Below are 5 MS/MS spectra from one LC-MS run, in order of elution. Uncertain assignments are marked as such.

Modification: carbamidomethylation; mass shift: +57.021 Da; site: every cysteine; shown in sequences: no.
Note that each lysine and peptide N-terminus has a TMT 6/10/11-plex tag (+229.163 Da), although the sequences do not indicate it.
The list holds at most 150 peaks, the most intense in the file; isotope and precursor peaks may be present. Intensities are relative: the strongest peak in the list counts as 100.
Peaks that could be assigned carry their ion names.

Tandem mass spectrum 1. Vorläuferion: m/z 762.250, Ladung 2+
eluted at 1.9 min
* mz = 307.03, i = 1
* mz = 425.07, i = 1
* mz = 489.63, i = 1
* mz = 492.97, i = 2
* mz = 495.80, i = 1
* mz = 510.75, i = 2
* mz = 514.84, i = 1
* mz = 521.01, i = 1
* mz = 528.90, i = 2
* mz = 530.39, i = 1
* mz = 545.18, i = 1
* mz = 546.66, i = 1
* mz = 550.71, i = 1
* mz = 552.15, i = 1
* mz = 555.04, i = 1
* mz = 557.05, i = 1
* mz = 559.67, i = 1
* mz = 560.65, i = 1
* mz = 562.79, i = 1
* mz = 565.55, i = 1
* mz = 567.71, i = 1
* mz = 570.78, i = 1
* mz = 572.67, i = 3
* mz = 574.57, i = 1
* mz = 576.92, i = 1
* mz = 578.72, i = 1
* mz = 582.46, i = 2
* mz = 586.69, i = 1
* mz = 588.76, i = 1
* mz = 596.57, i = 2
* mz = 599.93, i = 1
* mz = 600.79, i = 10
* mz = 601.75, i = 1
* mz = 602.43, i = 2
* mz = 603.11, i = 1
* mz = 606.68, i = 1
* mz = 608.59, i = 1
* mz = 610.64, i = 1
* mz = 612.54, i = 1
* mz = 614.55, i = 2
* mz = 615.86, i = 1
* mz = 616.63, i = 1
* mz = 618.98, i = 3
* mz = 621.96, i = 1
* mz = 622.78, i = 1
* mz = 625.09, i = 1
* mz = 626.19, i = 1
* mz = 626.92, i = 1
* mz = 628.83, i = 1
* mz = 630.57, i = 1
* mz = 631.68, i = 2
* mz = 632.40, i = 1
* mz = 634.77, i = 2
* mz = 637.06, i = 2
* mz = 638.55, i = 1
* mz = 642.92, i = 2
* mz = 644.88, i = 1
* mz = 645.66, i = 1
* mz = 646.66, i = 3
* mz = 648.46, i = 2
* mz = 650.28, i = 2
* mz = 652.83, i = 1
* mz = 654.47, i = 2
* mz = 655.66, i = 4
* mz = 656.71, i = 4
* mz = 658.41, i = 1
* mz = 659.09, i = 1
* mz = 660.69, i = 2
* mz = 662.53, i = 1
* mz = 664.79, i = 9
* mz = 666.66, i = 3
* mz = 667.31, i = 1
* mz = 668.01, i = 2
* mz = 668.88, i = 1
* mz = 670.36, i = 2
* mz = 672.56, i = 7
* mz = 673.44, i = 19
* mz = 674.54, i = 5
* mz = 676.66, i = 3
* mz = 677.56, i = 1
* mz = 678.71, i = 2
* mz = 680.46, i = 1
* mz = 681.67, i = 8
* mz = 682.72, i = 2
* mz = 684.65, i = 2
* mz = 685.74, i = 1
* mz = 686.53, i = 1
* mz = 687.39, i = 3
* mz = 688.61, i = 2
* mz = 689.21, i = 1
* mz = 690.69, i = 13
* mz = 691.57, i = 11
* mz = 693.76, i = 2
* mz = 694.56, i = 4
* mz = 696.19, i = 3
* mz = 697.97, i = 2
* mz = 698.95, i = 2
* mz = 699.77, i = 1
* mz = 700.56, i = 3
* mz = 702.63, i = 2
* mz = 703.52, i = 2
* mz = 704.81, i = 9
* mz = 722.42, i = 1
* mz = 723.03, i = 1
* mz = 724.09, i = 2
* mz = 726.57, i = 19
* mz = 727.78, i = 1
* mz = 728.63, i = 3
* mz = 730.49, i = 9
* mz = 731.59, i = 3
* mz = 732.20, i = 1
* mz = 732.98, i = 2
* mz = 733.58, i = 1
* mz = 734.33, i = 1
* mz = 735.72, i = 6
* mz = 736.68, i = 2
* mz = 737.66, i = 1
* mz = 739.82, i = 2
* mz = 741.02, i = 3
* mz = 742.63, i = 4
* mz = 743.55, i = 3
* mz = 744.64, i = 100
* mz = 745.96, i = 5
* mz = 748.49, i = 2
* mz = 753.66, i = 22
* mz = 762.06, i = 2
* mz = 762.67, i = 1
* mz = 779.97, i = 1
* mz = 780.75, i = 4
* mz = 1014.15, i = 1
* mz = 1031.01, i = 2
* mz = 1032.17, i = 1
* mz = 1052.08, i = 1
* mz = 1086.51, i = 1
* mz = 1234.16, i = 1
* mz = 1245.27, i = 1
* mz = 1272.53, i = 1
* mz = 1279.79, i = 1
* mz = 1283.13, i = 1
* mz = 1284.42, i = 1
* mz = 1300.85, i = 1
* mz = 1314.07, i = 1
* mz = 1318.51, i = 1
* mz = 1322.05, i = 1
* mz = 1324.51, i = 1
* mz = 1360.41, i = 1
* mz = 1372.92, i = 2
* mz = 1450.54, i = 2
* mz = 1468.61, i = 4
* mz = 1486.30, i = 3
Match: unknown

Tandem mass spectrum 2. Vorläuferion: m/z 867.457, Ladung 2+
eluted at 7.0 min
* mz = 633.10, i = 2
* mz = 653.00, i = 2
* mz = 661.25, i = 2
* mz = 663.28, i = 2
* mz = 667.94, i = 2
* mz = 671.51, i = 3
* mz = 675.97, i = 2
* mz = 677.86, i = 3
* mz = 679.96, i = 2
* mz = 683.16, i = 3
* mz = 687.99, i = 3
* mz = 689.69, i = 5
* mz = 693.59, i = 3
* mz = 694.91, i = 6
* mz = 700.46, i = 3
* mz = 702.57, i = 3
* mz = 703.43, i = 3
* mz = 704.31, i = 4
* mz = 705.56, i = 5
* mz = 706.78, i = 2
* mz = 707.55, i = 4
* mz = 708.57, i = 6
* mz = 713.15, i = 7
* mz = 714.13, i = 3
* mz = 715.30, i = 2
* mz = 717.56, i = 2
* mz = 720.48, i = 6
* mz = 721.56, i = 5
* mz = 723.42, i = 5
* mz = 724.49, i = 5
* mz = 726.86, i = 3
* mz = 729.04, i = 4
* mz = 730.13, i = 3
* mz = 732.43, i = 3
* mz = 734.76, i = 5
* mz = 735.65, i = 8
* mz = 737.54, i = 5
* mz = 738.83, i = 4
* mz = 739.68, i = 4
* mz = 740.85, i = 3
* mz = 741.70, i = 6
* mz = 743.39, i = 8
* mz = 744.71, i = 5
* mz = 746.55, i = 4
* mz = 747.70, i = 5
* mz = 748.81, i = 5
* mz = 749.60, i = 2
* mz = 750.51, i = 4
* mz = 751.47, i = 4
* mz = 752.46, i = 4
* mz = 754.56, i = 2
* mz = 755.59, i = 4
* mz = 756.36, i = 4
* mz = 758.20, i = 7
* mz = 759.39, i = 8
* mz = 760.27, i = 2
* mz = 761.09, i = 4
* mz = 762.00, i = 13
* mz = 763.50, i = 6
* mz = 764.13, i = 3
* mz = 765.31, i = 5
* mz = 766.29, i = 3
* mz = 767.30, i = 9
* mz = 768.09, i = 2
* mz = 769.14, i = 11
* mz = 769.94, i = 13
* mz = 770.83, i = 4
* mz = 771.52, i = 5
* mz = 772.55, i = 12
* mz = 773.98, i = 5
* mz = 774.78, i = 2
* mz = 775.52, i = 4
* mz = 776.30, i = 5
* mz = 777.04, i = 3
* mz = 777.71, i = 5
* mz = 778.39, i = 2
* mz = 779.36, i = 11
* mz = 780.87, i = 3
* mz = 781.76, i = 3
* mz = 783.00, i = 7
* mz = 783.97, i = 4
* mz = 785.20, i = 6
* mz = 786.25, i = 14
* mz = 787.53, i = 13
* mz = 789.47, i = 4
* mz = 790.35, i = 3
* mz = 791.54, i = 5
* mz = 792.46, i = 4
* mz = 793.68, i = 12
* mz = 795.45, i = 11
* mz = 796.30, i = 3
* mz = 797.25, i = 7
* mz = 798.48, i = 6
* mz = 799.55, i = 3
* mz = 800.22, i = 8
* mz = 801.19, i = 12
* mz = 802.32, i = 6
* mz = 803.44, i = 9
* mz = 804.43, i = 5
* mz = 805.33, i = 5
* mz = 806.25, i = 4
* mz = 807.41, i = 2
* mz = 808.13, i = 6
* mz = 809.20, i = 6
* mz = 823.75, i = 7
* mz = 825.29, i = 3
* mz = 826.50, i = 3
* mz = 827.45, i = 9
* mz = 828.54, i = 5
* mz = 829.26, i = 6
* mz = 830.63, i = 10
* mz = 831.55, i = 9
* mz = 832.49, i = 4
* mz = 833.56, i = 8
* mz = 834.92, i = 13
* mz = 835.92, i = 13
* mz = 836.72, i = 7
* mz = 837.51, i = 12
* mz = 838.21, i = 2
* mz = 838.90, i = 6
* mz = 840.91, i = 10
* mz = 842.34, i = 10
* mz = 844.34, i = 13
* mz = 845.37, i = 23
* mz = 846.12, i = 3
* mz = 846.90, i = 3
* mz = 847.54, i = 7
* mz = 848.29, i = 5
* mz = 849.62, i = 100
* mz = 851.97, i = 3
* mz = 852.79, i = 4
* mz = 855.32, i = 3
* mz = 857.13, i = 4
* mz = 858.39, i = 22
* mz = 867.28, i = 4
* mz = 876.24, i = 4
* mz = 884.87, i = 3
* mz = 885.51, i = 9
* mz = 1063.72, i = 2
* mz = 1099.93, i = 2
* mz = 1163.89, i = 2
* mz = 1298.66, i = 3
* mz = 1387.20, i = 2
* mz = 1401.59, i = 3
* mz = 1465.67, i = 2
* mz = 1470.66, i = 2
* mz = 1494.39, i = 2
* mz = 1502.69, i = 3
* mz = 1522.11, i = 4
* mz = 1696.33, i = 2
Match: none found

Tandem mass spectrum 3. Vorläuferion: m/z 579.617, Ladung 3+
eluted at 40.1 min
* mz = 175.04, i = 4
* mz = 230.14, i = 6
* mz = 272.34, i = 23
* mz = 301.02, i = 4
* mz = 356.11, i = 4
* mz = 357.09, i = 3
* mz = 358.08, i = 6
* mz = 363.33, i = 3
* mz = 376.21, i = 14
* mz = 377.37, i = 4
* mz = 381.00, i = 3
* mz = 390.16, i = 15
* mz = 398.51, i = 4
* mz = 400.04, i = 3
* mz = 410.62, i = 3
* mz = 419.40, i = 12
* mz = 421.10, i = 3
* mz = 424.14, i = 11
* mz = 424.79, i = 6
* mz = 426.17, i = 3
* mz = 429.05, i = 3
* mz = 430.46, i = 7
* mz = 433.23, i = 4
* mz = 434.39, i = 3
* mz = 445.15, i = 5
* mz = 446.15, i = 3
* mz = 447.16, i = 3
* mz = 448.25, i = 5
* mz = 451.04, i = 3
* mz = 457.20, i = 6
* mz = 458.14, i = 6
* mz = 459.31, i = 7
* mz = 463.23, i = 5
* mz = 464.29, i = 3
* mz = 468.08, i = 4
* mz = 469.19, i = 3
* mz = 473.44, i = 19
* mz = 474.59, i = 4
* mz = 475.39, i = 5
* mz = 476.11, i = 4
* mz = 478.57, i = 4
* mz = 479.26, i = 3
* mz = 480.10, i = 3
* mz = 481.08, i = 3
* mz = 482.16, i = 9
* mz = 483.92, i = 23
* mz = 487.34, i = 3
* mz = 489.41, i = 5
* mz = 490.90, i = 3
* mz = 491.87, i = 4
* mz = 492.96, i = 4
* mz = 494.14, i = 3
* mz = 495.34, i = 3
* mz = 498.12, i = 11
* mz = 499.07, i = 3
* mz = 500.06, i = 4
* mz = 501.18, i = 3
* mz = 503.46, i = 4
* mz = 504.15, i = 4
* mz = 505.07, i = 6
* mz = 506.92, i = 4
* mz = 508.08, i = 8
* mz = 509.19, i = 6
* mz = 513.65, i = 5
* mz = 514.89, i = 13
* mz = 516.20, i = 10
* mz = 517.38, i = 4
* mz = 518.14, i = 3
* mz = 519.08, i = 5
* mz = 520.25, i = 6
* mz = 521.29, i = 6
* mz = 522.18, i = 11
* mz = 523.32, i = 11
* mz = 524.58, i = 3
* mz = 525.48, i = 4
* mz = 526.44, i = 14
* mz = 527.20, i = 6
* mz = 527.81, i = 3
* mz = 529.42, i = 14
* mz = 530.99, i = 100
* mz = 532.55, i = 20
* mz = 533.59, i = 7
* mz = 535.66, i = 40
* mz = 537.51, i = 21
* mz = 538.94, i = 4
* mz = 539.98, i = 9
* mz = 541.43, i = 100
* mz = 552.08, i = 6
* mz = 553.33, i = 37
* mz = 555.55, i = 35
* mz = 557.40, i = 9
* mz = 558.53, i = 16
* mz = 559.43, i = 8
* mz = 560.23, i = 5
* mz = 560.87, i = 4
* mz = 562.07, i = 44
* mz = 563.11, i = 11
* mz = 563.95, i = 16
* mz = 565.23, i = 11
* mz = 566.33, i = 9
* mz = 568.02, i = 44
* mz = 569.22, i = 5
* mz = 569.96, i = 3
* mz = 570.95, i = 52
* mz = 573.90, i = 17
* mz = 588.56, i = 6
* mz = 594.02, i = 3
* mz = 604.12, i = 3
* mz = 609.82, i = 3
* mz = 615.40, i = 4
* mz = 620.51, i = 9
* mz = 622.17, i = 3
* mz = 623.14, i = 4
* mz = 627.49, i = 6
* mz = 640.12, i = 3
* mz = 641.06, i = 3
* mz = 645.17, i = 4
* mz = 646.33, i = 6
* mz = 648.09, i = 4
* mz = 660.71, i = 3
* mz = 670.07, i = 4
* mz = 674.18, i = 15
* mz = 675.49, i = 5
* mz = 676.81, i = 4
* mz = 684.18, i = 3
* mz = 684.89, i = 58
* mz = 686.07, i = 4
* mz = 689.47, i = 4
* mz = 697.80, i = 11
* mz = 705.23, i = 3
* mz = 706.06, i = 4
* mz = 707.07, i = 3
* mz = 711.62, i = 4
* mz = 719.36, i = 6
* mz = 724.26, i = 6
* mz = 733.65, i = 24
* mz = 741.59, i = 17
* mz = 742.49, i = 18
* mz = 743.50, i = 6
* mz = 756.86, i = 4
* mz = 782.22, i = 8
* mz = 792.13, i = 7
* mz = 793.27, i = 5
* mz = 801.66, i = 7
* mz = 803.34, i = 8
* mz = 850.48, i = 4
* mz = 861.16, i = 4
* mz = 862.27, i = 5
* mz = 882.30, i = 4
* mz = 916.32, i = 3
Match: none found

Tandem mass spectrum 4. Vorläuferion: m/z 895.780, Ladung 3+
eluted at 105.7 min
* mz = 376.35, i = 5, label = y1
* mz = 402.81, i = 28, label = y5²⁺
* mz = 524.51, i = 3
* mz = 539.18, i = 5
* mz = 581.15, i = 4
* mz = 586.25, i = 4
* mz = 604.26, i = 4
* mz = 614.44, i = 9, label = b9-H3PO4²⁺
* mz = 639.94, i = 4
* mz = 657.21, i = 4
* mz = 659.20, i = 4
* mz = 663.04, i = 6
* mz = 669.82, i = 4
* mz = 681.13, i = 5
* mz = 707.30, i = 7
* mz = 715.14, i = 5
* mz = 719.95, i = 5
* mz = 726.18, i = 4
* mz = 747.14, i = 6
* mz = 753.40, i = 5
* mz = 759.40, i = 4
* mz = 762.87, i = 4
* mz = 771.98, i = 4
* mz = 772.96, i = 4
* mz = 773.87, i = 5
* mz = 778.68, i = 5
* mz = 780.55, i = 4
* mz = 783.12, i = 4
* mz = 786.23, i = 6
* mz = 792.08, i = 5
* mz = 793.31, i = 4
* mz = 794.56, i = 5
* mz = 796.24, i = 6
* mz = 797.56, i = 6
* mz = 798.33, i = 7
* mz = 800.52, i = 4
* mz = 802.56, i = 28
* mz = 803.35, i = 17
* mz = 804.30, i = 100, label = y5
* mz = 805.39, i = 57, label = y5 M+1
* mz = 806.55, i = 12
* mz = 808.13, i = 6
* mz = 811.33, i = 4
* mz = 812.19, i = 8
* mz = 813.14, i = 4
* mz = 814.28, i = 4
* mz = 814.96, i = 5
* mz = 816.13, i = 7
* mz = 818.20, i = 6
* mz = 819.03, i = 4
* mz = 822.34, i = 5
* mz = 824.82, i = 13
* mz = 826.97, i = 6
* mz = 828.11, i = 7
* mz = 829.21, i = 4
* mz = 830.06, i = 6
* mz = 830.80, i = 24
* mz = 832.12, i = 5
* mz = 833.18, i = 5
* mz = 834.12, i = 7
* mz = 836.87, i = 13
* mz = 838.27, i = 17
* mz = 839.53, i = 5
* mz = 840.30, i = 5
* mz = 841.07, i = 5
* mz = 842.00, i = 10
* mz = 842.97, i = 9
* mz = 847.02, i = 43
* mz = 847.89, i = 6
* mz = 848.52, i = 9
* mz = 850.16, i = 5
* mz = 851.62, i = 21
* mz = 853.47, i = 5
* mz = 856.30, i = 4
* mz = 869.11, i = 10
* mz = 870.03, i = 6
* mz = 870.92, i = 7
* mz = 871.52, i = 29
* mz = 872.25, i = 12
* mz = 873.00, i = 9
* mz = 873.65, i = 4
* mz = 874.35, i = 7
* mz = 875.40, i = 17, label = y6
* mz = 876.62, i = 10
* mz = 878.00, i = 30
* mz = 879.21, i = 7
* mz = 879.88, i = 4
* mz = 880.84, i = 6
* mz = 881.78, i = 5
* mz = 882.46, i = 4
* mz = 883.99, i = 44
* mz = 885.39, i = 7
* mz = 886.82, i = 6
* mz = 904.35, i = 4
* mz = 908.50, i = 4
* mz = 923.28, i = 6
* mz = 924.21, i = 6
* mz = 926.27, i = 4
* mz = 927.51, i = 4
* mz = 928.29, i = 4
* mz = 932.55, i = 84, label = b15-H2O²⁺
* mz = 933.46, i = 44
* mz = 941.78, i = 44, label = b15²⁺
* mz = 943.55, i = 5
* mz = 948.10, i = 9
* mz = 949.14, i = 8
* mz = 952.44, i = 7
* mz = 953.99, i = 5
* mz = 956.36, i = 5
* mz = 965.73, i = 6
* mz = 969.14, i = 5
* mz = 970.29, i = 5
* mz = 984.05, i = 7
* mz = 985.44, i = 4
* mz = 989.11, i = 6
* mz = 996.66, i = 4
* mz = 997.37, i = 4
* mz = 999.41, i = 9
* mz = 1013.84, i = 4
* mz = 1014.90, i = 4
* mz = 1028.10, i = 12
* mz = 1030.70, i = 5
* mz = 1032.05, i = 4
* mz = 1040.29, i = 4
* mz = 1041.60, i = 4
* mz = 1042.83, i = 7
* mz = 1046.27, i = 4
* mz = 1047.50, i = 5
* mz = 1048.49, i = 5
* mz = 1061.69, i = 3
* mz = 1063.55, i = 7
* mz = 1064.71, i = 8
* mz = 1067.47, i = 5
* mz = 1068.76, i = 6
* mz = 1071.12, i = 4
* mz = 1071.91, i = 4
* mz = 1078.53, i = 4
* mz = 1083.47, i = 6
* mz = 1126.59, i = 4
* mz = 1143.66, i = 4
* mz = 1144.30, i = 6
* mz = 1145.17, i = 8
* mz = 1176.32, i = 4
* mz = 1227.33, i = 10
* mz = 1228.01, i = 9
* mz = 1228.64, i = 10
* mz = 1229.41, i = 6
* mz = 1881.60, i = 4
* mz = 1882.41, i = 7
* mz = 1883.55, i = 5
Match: CVACNNPVT(+79.97)PSLSTAPPSFK
Probability: 70%
Competing matches: CVACNNPVTPS(+79.97)LSTAPPSFK - 10%; CVACNNPVTPSLS(+79.97)TAPPSFK - 5%
The doubt is over which residue is modified.
From protein: E3 SUMO-protein ligase RanBP2 (Ranbp2, Q9ERU9)

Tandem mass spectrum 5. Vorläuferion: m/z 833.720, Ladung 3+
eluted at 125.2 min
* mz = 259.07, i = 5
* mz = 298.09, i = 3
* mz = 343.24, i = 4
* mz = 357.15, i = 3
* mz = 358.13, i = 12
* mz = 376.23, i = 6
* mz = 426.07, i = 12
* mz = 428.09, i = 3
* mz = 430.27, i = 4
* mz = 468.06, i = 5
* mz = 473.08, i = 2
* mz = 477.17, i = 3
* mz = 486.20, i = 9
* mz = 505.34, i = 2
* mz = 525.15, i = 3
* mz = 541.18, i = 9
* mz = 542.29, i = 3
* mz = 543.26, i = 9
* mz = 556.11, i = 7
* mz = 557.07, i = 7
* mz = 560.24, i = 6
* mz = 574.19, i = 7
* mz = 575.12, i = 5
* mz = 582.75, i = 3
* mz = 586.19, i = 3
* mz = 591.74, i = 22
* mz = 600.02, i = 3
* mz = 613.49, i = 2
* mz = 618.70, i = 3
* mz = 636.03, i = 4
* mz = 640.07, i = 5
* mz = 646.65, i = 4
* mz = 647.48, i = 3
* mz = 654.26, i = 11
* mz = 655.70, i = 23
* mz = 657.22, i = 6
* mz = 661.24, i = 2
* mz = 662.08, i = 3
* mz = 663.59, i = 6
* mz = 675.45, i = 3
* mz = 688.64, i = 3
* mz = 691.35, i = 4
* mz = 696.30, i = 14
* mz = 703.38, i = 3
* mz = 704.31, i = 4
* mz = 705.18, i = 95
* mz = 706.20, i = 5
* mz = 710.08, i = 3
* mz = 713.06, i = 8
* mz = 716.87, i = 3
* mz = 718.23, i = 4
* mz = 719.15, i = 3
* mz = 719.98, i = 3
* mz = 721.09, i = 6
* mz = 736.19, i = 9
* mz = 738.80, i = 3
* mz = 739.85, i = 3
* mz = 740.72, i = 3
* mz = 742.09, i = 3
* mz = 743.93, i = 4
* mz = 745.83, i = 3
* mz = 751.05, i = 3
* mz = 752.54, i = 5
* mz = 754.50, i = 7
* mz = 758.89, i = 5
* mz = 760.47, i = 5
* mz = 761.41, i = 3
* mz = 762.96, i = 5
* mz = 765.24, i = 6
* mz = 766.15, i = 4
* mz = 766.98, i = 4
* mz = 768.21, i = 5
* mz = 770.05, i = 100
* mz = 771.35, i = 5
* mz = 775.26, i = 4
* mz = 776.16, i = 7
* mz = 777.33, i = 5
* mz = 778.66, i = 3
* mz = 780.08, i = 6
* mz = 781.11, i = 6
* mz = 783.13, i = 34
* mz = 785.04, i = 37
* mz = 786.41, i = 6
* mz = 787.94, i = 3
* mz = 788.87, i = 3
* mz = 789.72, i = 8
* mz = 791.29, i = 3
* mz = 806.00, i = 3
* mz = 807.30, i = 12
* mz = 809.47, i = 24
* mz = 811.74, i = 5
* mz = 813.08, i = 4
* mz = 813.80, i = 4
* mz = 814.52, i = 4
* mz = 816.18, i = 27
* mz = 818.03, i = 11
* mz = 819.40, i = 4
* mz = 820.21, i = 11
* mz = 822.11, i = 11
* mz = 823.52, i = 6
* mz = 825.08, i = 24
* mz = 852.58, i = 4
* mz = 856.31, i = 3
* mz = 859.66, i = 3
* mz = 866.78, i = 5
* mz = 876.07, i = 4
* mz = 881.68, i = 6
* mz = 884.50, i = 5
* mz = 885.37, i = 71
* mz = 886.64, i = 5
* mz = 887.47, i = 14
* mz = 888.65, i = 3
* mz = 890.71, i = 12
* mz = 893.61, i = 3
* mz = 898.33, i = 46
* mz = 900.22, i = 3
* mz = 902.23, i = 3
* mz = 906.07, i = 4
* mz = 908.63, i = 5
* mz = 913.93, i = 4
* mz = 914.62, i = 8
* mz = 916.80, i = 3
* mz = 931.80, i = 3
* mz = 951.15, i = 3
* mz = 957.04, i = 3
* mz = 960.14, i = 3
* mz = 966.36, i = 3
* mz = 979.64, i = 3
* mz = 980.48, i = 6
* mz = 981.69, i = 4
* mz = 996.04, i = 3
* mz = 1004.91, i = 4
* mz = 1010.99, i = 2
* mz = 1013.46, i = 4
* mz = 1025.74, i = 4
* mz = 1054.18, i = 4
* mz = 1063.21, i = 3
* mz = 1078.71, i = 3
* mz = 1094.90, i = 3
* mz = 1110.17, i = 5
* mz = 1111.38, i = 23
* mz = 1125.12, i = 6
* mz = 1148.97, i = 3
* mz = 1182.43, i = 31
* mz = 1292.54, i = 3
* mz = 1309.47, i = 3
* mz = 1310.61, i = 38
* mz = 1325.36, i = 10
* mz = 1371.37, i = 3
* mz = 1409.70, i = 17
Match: unidentified

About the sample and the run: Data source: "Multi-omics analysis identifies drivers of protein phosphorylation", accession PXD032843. The sample derives from Mus musculus. Sample details: strain: Collaborative Cross strains (mixed in multiplex); material: liver; treatment: fasted 6 hours; extract: Fe-NTA phosphopeptide enrichment; multiplexed samples: male and female mice of 58 Collaborative Cross strains plus pooled reference. Proteolysis was carried out with trypsin. Fragmentation technique: CID. Fragments were measured at unit resolution, so match them within 0.5 m/z.